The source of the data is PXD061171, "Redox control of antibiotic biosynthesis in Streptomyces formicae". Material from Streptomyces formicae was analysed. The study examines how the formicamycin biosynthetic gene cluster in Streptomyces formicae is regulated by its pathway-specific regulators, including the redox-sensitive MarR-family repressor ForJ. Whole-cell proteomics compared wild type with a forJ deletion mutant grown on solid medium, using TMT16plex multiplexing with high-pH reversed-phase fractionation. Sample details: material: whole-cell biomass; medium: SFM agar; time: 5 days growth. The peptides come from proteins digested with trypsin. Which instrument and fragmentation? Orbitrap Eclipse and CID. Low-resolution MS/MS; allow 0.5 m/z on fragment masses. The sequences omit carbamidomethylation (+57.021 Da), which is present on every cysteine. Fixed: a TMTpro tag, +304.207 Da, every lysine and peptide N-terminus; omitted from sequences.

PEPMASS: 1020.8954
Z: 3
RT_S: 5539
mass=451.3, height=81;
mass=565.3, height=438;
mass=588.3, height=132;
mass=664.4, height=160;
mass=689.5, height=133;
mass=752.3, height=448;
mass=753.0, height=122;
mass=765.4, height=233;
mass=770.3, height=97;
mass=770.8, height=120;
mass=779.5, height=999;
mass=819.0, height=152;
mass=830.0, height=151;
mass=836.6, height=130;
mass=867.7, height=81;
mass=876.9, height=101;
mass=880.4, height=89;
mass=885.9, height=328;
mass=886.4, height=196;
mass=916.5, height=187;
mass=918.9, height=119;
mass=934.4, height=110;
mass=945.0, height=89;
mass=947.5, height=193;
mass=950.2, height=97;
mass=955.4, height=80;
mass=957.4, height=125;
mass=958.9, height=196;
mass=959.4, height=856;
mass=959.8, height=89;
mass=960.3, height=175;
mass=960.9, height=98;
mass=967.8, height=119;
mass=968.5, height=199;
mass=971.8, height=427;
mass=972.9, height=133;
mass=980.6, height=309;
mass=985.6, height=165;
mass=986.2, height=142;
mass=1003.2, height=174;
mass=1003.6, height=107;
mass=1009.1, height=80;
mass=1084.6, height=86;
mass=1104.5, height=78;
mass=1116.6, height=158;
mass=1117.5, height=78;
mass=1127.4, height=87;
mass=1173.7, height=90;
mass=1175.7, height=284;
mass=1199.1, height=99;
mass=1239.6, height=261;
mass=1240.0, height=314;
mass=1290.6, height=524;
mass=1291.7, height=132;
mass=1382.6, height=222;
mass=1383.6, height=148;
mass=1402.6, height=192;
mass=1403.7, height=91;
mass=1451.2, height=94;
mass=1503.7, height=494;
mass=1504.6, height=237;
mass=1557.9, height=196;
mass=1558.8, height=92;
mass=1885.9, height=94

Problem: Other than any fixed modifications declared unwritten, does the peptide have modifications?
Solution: None.

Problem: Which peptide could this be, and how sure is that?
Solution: ADVVNLSLGGGDTPGIDPLEATVNK, very strong, 99%

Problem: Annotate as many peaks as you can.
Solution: 451.3 (y1 +K), 565.3 (y2 +N), 664.4 (y3 +V), 765.4 (y4 +T), 836.6 (y5 +A), 1175.7 (y8 +PLE), 588.3 (y8^2), 1290.6 (y9 +D), 1557.9 (y12 +PGI), 779.5 (y12^2), 689.5 (b4), 916.5 (b6 +NL), 1003.6 (b7 +S), 1116.6 (b8 +L), 1173.7 (b9 +G), 1402.6 (b12 +GGD), 1503.7 (b13 +T), 752.3 (b13^2), 885.9 (b16^2 +PGI), 1885.9 (b17 +D), 1199.1 (b22^2), 947.5 (y6-H2O), 985.6 (b7-H2O), 876.9 (b16-H2O^2), 934.4 (b17-H2O^2), 1239.6 (b23-H2O^2), 1117.5 (b8 M+1), 1291.7 (y9 M+1), 1504.6 (b13 M+1), 1558.8 (y12 M+1)

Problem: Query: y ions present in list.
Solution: y1, y2, y3, y4, y5, y8, y9 and y12.

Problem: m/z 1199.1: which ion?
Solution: m/z 1199.1, ion b22^2, the first 22 residues (ADVVNLSLGGGDTPGIDPLEAT), charge 2+.

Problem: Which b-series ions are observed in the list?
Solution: b4, b6, b7, b8, b9, b12, b13, b16, b17 and b22.